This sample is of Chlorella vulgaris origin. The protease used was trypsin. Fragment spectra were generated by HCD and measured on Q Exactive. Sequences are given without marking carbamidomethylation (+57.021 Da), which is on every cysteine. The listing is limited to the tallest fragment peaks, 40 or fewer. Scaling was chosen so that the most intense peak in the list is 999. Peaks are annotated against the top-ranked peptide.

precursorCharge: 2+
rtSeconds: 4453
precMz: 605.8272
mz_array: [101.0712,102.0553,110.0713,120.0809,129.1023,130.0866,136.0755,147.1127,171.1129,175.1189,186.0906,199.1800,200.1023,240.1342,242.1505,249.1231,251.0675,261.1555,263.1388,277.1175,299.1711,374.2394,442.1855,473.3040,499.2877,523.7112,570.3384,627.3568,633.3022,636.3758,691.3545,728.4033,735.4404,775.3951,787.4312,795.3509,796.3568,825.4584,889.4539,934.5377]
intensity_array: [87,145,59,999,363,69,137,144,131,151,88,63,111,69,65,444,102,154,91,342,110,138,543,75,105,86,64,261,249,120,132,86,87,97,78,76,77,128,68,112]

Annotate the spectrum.
101.0712: Q immonium
102.0553: E immonium
120.0809: F immonium
129.1023: y1-H2O
130.0866: y1-NH3
136.0755: Y immonium
147.1127: y1
200.1023: int AQ
249.1231: a2
261.1555: y2
263.1388: int VY
277.1175: b2
299.1711: int AQV
374.2394: y3
473.3040: y4
636.3758: y5
735.4404: y6
934.5377: y8

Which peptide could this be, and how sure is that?
  FEAQVYVLNK - 99%
Probable co-eluting peptide: KEQIFEM(ox)PTGGAAIM(ox)R (3+), giving y1 175.1189, b4 499.2877, y7 691.3545, b6 775.3951, y9 889.4539